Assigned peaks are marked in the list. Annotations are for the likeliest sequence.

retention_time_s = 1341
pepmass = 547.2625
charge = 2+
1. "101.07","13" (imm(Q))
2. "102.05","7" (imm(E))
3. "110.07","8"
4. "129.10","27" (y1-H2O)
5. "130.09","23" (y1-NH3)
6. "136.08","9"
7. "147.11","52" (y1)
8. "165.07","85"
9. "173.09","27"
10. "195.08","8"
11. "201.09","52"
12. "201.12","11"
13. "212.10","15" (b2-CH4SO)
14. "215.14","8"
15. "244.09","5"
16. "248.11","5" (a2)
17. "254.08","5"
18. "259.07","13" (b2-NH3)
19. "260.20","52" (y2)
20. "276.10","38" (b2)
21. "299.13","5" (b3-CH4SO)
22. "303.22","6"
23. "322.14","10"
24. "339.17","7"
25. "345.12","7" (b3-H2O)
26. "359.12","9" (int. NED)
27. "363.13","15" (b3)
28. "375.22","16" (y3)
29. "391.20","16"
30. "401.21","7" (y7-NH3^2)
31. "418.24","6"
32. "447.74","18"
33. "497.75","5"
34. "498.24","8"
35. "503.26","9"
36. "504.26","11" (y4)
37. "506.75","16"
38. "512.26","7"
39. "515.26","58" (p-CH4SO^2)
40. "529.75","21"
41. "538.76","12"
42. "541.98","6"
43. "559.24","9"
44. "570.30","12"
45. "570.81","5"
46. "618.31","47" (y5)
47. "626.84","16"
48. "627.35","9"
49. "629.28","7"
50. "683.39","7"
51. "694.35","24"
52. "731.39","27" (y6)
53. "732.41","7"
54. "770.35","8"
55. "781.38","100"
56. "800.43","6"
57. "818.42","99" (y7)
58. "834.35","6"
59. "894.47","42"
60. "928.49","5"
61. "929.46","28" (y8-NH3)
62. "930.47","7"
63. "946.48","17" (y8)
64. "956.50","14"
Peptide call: M[Oxidation]QSINEDLK, probability 99%
Modifications: oxidation on M1; Monoisotopic mass: 1092.5121 Da; Error: -1.5 ppm; Explained intensity: 48%; Bond coverage: 8 of 8; Source protein: Activating signal cointegrator 1 complex subunit 3 (ASCC3, Q8N3C0); Residues: 63-71; Organism: Homo sapiens; Observed mass: 1092.510 Da; Stretches of unproven order: none

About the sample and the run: Taxon: Homo sapiens. Proteins were subjected to digestion with trypsin. Fragmentation type: HCD.